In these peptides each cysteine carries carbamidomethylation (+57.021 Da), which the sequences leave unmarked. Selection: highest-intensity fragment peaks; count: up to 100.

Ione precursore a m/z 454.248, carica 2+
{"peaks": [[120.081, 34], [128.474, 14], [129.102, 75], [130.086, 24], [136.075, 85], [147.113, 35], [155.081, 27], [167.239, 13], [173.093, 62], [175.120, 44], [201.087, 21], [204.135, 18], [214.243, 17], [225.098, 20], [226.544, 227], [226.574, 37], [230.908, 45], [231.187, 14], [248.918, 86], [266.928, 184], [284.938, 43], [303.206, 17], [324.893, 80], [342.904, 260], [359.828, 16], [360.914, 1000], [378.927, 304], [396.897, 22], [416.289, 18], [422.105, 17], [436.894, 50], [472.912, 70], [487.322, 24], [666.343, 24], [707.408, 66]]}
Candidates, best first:
- AEGYALGVK 0.90
Calculated monoisotopic mass: 906.4811 Da
Bond coverage: 5 of 8
Precursor neutral mass: 906.481 Da
Residues whose order the peaks leave open: A1-E2, G3-Y4, G7-V8
Fragment matches: 136.075 is immonium Y | 129.102 is y1-H2O | 707.408 is y7 | 173.093 is a2 | 147.113 is y1 | 487.322 is y5 | 130.086 is y1-NH3 | 201.087 is b2 | 416.289 is y4 | 303.206 is y3

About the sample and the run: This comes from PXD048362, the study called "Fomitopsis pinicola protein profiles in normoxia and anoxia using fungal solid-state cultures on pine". The sample was sourced from Fomitopsis pinicola. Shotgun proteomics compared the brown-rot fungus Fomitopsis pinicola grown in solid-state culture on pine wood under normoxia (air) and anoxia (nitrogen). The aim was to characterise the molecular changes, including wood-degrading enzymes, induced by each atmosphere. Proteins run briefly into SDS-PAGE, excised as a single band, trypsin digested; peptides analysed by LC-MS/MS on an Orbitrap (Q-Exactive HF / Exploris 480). Protein digestion was performed with trypsin. Instrument for these spectra: Orbitrap Exploris 480.